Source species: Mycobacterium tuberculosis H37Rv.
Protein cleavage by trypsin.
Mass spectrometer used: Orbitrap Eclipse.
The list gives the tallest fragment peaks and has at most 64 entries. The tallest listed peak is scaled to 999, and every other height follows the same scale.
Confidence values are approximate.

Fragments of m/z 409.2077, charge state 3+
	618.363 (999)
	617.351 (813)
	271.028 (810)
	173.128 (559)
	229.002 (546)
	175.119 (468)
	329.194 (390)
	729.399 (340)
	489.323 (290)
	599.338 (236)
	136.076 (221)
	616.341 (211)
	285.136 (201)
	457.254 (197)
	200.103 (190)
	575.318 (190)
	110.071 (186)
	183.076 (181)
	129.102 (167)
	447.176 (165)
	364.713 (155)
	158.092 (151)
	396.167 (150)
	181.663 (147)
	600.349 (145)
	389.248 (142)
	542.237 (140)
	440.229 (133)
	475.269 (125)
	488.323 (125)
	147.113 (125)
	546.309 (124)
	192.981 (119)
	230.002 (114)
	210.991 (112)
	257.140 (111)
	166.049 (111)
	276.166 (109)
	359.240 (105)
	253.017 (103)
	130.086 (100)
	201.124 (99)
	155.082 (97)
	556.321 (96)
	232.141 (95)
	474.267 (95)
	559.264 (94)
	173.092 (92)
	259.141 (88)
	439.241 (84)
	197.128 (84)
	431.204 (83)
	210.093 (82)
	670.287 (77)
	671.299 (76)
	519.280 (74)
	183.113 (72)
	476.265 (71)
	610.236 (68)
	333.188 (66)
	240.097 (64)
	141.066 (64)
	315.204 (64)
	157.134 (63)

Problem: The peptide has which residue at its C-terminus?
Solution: Arginine, written R.

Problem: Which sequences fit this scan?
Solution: HFEQQVQPGR (almost certain)

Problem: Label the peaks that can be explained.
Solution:
175.119  y1
232.141  y2
329.194  y3
457.254  y4
556.321  y5
285.136  b2
542.237  b4
158.092  y1-NH3
439.241  y4-H2O
440.229  y4-NH3
396.167  b3-H2O
257.140  a2
110.071  imm(H)

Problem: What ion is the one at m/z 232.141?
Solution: m/z 232.141, ion y2, the last 2 residues (GR), charge 1+.

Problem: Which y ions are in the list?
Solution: y1, y2, y3, y4 and y5.

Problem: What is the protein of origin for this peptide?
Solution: ESX-1 secretion-associated protein EspI (espI, P9WJC5), residues 611 to 620.